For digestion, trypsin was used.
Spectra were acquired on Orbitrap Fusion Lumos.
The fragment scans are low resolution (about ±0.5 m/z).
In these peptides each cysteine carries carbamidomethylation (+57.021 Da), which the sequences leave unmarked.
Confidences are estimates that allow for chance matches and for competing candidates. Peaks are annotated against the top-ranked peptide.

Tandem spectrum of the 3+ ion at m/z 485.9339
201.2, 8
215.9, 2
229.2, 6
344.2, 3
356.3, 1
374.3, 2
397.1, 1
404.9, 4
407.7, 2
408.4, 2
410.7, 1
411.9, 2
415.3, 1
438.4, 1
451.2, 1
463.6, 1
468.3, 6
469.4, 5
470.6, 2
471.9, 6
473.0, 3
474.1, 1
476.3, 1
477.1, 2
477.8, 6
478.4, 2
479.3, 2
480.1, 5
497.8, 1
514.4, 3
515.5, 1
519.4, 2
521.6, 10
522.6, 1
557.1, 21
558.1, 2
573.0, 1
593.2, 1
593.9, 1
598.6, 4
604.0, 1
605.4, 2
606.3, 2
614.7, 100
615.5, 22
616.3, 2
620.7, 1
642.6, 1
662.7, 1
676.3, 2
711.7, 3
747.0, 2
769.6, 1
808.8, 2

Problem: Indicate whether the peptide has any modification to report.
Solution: Negative.

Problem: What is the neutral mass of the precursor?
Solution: 1454.780 Da, which is the difference m/z − 1.00728 multiplied by 3.

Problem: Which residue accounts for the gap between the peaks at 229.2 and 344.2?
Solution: gap=115.0; residue=aspartate (D); residue mass=115.0

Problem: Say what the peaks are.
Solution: b2 229.2; b3 344.2; y7^2 407.7; y8^2 471.9; parent-H2O^3 480.1; b5 514.4; b5 isotope 515.5; y4 519.4; y9^2 521.6; y10^2 557.1; y11^2 614.7

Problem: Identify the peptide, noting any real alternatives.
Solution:
#1 DLDAVKPVVDWAK (prob. 99%)